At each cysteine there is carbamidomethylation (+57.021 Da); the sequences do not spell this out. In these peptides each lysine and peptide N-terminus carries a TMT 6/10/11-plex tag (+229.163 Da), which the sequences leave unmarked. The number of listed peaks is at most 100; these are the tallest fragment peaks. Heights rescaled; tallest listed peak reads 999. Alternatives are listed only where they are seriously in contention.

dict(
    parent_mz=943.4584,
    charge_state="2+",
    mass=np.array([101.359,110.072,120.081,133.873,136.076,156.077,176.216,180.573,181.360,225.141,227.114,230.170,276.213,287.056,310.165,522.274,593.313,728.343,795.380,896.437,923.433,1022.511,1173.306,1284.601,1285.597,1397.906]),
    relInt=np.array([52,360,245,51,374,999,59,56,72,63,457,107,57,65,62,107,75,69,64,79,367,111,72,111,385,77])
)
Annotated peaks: y1 = 156.077, y2 = 227.114, b2 = 522.274, b3 = 593.313, b7 = 923.433, b8 = 1022.511, b10 = 1284.601, imm(H) = 110.072, imm(F) = 120.081, imm(Y) = 136.076, tag ion = 230.170
Possible peptides: {"EYASGGEVFDYLVAH": "firm"}
PTMs: only the fixed ones | Calculated monoisotopic mass: 1884.9097 Da | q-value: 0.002 | Cleavage: one end was not made by the enzyme | Residues whose order the peaks leave open: E1-Y2, S4-E7, F9-D10, Y11-V13

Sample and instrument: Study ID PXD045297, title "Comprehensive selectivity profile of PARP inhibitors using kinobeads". Sample organism: Homo sapiens. Cleavage enzyme: trypsin.